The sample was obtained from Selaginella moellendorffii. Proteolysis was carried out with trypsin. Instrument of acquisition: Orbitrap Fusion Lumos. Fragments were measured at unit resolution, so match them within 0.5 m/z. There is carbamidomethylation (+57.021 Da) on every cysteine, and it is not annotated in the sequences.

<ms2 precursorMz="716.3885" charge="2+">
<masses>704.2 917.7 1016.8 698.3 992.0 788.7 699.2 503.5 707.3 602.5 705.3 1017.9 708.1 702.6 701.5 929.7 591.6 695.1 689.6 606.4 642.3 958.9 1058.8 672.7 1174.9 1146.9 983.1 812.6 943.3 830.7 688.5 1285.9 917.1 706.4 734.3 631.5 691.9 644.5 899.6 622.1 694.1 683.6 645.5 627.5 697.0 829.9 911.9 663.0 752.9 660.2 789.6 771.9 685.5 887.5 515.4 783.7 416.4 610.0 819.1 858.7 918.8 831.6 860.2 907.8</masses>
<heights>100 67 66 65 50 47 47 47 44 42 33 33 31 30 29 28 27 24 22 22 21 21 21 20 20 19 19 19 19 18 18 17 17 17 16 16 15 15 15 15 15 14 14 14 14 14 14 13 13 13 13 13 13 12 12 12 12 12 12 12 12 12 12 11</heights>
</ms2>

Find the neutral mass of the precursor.
M = (m/z − 1.00728) × 2 = 1430.762 Da.

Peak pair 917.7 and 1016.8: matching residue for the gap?
A gap of 99.1 fits valine (V), residue mass 99.1.

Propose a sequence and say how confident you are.
GISSAVESVVENLK
P(correct): 99%

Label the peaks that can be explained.
- 416.4: b5
- 503.5: y4
- 515.4: b6
- 602.5: y5
- 644.5: b7
- 683.6: y6-H2O
- 701.5: y6
- 707.3: precursor-H2O++
- 788.7: y7
- 789.6: y7 13C
- 812.6: b9-H2O
- 830.7: b9
- 831.6: b9 13C
- 917.7: y8
- 918.8: y8 13C
- 929.7: b10
- 1016.8: y9
- 1017.9: y9 13C
- 1058.8: b11
- 1174.9: y11
- 1285.9: b13

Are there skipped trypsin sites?
No missed sites.

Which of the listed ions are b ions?
b5, b6, b7, b9, b10, b11 and b13.

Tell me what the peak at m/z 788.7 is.
At m/z 788.7 the ion is y7, which denotes the last 7 residues (SVVENLK), charge 1+.